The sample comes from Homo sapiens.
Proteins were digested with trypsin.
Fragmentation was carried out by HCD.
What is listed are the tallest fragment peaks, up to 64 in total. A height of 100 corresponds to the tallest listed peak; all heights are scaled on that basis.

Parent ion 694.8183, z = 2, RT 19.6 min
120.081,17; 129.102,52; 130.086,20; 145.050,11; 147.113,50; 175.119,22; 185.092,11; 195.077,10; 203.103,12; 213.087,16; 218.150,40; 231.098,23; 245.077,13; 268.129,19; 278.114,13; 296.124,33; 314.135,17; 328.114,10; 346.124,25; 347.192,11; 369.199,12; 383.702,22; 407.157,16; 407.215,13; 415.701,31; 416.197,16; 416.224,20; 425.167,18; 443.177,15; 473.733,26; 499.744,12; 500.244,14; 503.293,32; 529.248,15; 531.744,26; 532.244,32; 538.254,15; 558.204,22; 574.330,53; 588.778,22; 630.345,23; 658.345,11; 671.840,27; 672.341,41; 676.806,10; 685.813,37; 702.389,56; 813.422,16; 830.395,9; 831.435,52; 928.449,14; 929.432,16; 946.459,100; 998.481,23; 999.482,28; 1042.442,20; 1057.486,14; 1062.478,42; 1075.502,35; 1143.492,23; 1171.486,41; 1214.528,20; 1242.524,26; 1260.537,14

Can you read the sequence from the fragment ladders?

The uncharged mass of the precursor at m/z 694.8183 (2+) is 1387.622 Da.

y ions, from the C-terminus, starting at water plus a proton (19.018):
y1 147.113: +128.095 = K
y2 218.150: +71.037 = A
y3 347.192: +129.042 = E
y4 503.293: +156.101 = R
y5 574.330: +71.037 = A
y6 702.389: +128.059 = Q
y7 831.435: +129.046 = E
y8 946.459: +115.024 = D
y9 1075.502: +129.043 = E
Remainder from the last y ion to MH+: 313.13 = a gap (residues unknown)

b ladder as read from the N-terminus, with a proton (1.007) as the base:
b2 213.087: +212.080 = a gap that may be D + P (this step gives no order)
b3 314.135: +101.048 = T
b4 443.177: +129.042 = E
b5 558.204: +115.027 = D
b(n) 1042.442: +484.238 = a gap (residues unknown)
b(n) 1171.486: +129.044 = E
b(n) 1242.524: +71.038 = A
MH+ minus water minus the last b ion: 128.09 = K

Together the steps give [gap 212.080]TEDEQAREAK, with each open stretch written as its mass.

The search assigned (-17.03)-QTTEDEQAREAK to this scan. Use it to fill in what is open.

(-17.03)-QT accounts for the 212.080 gap (calc. 212.080).
The peptide's calculated mass is 1387.622 Da.

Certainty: 99%
Ions assigned: y8+ = 946.459; y6+ = 702.389; y5+ = 574.330; y7+ = 831.435; y1-H2O+ = 129.102; y1+ = 147.113; b10+ = 1171.486; y2+ = 218.150; p-H2O++ = 685.813; y9+ = 1075.502; b3-H2O+ = 296.124; y4+ = 503.293; b11+ = 1242.524; y8++ = 473.733; int(TED) = 346.124; a10+ = 1143.492; int(TE) = 231.098; y10++ = 588.778; b5+ = 558.204; b9+ = 1042.442; y1-NH3+ = 130.086; y7++ = 416.224; a11+ = 1214.528; b4-H2O+ = 425.167; b3+ = 314.135; y7-H2O+ = 813.422; b2+ = 213.087; y8-NH3+ = 929.432; y9-H2O++ = 529.248; b4+ = 443.177; y9++ = 538.254; y8-H2O+ = 928.449; y9-H2O+ = 1057.486; int(ED) = 245.077; y7-H2O++ = 407.215; int(TT) = 203.103; y3+ = 347.192; a2+ = 185.092; int(TED-H2O) = 328.114; b2-H2O+ = 195.077